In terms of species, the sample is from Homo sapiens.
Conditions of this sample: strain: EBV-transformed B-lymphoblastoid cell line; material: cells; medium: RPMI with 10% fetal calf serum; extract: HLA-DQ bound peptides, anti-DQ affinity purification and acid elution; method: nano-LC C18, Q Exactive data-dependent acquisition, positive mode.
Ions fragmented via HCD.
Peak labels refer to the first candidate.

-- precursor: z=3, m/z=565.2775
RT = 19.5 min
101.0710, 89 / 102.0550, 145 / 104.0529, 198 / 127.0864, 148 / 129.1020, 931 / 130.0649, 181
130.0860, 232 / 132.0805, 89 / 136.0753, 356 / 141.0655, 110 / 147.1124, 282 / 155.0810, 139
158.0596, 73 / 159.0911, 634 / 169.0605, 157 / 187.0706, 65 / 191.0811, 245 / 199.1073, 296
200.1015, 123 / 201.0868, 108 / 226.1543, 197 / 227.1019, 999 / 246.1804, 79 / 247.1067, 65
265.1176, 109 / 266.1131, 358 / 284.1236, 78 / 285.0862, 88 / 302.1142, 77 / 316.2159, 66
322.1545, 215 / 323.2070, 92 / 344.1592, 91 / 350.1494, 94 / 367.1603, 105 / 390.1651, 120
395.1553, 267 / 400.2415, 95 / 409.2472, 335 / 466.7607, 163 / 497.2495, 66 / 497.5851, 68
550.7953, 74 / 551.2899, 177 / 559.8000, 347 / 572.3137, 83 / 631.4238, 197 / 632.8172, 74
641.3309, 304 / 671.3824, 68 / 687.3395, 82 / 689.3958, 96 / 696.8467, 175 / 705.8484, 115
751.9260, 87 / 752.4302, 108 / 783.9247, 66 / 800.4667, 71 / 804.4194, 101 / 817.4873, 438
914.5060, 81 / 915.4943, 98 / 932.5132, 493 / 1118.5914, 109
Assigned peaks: [(147.1124, "y1"), (246.1804, "y2"), (631.4238, "y5"), (316.2159, "y5²⁺"), (817.4873, "y7"), (409.2472, "y7²⁺"), (932.5132, "y8"), (466.7607, "y8²⁺"), (1118.5914, "y9"), (559.8000, "y9²⁺"), (641.3309, "y10²⁺"), (705.8484, "y11²⁺"), (187.0706, "b2"), (284.1236, "b3"), (129.1020, "y1-H2O"), (130.0860, "y1-NH3"), (800.4667, "y7-NH3"), (400.2415, "y7-H2O²⁺"), (914.5060, "y8-H2O"), (915.4943, "y8-NH3"), (550.7953, "y9-H2O²⁺"), (551.2899, "y9-NH3²⁺"), (632.8172, "y10-NH3²⁺"), (696.8467, "y11-H2O²⁺"), (169.0605, "b2-H2O"), (266.1131, "b3-H2O"), (395.1553, "b4-H2O"), (102.0550, "a1"), (127.0864, "internal-GP-CO"), (155.0810, "internal-GP"), (199.1073, "internal-PE-CO"), (227.1019, "internal-PE"), (302.1142, "internal-WD"), (322.1545, "internal-YW-CO"), (350.1494, "internal-YW"), (390.1651, "internal-PEY"), (136.0753, "Y immonium"), (159.0911, "W immonium")]
Rank 1: EGPEYWDGETRKVK
Match confidence: 0.99
Monoisotopic mass: 1692.8107 Da; Precursor error: -0.0 ppm; Share of listed intensity explained: 77%; Cleavages seen: 9 of 13; Measured neutral mass: 1692.811 Da